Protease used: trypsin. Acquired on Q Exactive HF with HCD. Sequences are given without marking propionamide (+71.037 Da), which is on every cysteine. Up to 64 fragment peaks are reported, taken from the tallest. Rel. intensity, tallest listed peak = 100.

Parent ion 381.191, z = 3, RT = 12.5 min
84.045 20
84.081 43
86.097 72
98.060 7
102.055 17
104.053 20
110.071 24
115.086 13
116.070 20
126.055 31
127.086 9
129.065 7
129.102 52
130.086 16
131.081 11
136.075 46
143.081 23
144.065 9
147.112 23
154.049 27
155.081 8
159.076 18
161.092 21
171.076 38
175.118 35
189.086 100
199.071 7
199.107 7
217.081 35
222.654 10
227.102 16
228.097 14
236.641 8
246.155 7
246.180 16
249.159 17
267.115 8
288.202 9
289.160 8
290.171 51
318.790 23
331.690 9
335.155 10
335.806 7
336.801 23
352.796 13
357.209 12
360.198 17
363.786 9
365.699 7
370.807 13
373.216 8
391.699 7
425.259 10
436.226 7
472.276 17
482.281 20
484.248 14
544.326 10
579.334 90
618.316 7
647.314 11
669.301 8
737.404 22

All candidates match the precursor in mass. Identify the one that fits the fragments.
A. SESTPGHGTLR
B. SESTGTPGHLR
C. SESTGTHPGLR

Answer: B

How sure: 99%
Peak identities: 84.045: Imm-E-H2O, 86.097: Imm-L/I, 102.055: Imm-E, 110.071: Imm-H, 175.118: y1, 189.086: a2, 199.071: b2-H2O, 217.081: b2, 288.202: y2, 290.171: y5++, 331.690: y6-H2O++, 360.198: y7-H2O++, 425.259: y3, 482.281: y4, 579.334: y5, 737.404: y7